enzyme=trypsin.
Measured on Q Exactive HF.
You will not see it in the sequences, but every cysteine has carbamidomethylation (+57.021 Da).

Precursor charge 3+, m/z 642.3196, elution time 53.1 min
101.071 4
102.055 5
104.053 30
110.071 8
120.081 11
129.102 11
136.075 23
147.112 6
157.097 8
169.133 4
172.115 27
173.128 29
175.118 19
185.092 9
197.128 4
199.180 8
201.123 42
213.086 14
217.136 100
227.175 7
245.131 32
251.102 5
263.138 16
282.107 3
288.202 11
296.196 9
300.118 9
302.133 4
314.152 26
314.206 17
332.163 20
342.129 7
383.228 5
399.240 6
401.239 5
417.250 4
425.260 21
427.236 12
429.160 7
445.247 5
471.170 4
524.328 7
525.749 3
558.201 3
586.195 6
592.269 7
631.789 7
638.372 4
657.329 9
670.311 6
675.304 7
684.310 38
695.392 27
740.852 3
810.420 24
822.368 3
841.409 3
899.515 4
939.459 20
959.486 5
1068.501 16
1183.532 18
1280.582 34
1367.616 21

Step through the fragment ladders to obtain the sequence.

With m/z 642.3196 and charge 3+, the precursor has a neutral mass of 1923.937 Da.

The y ladder begins at 19.018 (water plus a proton) and is read from the C-terminus:
y1 175.118: +156.100 = R
y2 288.202: +113.084 = L/I
y3 425.260: +137.058 = H
y4 524.328: +99.068 = V
y5 638.372: +114.044 = N
y6 695.392: +57.020 = G
y7 810.420: +115.028 = D
y8 939.459: +129.039 = E
y9 1068.501: +129.042 = E
y10 1183.532: +115.031 = D
y11 1280.582: +97.050 = P
y12 1367.616: +87.034 = S
Whole peptide (MH+) minus the last y ion: 557.33 = a gap, not read here

The b ladder begins at 1.007 (a proton) and is read from the N-terminus:
b2 245.131: +244.124 = possibly F + P, or L/I + M (order not shown)
b3 332.163: +87.032 = S
b4 445.247: +113.084 = L/I

b 445.247 plus y 1367.616 differs from the neutral mass plus two protons by 113.09 = L/I

These steps get as far as [gap 244.124]SLLSPDEEDGNVHLR, leaving the gaps open. Leu and Ile weigh the same, so both are written L.

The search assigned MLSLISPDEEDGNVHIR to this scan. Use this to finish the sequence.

Gap 244.124 -> ML (244.125)
The peptide's calculated mass is 1923.936 Da.

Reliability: 0.99
Peak labels: 102.06 = E immonium, 104.05 = M immonium, 110.07 = H immonium, 157.10 = internal SP-28, 173.13 = internal LS-28, 175.12 = y1, 185.09 = internal SP, 199.18 = internal LI-28, 201.12 = internal LS, 213.09 = internal PD, 217.14 = a2, 227.18 = internal LI, 245.13 = b2, 282.11 = internal SPD-18, 288.20 = y2, 296.20 = internal LSL-18, 300.12 = internal SPD, 314.15 = b3-18, 314.21 = internal LSL, 332.16 = b3, 342.13 = internal PDE, 401.24 = internal SLIS, 417.25 = a4, 425.26 = y3, 427.24 = b4-18, 429.16 = internal SPDE, 445.25 = b4, 471.17 = internal PDEE, 524.33 = y4, 525.75 = y9-18^2, 586.20 = internal PDEED, 592.27 = y10^2, 631.79 = y11-18^2, 638.37 = y5, 675.30 = y12-18^2, 684.31 = y12^2, 695.39 = y6, 740.85 = y13^2, 810.42 = y7, 939.46 = y8, 1068.50 = y9, 1183.53 = y10, 1280.58 = y11, 1367.62 = y12